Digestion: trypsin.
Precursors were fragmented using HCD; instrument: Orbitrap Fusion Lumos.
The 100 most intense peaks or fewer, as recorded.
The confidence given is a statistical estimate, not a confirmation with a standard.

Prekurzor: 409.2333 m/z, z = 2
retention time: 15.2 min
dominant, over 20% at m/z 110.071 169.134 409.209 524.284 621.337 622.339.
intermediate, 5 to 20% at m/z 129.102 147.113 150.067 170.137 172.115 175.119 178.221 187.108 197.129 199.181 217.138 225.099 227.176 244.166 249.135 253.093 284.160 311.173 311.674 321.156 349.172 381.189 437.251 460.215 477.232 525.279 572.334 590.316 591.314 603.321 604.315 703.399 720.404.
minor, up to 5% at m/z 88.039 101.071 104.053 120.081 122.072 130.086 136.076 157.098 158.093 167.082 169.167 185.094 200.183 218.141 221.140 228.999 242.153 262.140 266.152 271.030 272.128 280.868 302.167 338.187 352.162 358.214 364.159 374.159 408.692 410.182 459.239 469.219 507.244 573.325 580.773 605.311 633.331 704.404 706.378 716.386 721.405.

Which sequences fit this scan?
PVPSVYR
Probability: 0.99
Runners-up: nothing close

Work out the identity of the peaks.
  136.076 imm. Y
  157.098 internal PS-CO
  158.093 y(1)-NH3+
  167.082 internal PS-H2O
  169.134 a(2)+
  170.137 a(2)+ 13C
  175.119 y(1)+
  185.094 internal PS
  187.108 internal SV
  197.129 b(2)+
  266.152 internal VPS-H2O
  284.160 internal VPS
  302.167 y(5)-H2O++
  311.173 y(5)++
  311.674 y(5)++ 13C
  321.156 y(2)-NH3+
  338.187 y(2)+
  437.251 y(3)+
  524.284 y(4)+
  603.321 y(5)-H2O+
  604.315 y(5)-NH3+
  621.337 y(5)+
  622.339 y(5)+ 13C
  720.404 y(6)+
  721.405 y(6)+ 13C

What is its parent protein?
Uncharacterized protein (I4F81_004446, A0ACC3BWF7, Pyropia yezoensis), residues 119 to 125; number of other genes with the same peptide: 1.